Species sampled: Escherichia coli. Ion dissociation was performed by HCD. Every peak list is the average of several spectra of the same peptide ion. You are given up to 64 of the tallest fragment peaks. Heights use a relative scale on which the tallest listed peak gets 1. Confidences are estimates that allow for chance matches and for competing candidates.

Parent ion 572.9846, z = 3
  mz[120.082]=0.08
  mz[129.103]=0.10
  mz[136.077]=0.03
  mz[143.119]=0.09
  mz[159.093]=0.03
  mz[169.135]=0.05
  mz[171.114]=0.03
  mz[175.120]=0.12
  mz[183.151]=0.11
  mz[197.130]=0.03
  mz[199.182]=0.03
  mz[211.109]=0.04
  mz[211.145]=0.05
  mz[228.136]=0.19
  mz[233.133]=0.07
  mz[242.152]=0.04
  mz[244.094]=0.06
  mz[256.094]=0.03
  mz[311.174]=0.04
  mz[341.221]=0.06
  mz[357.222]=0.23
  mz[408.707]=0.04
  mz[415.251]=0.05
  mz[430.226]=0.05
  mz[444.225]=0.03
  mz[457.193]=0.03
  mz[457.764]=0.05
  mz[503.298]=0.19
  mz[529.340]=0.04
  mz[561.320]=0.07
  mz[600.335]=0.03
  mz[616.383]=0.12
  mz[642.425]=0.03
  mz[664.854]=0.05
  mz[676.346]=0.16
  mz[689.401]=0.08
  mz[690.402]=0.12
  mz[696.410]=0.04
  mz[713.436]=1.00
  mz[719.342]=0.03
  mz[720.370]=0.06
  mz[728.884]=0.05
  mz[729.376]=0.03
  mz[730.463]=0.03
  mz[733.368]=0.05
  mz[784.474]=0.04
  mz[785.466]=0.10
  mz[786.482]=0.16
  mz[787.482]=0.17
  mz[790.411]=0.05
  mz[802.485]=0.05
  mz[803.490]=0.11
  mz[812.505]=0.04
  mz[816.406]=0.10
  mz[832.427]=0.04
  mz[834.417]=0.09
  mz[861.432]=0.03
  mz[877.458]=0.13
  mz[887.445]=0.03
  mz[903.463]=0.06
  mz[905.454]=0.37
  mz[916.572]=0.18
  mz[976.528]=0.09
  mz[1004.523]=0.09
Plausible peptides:
#1 SRGFIN[Deamidated]GTAVPLSQLR (0.99)
Modified residues: deamidation on N6
Chemical formula: C75H125N23O23
Intensity explained: 60%
From protein: DNA repair protein RecN (recN, P05824)
Protein's organism: Escherichia coli
Stretches of unproven order: S1-I5, S13-L15
Annotated peaks:
  120.082 imm F
  143.119 internal-AV-CO
  169.135 internal-VP-CO
  171.114 internal-AV
  175.120 y(1)
  183.151 internal-PL-CO
  197.130 internal-VP
  211.145 internal-PL
  242.152 internal-QL
  357.222 y(6)++
  408.707 b(8)-H2O++
  430.226 b(4)-H2O
  444.225 b(9)-H2O++
  503.298 y(4)
  561.320 b(5)
  616.383 y(5)
  676.346 b(6)
  696.410 y(6)-NH3
  713.436 y(6)
  733.368 b(7)
  812.505 y(7)
  816.406 b(8)-H2O
  834.417 b(8)
  877.458 a(9)
  887.445 b(9)-H2O
  905.454 b(9)
  976.528 a(10)
  1004.523 b(10)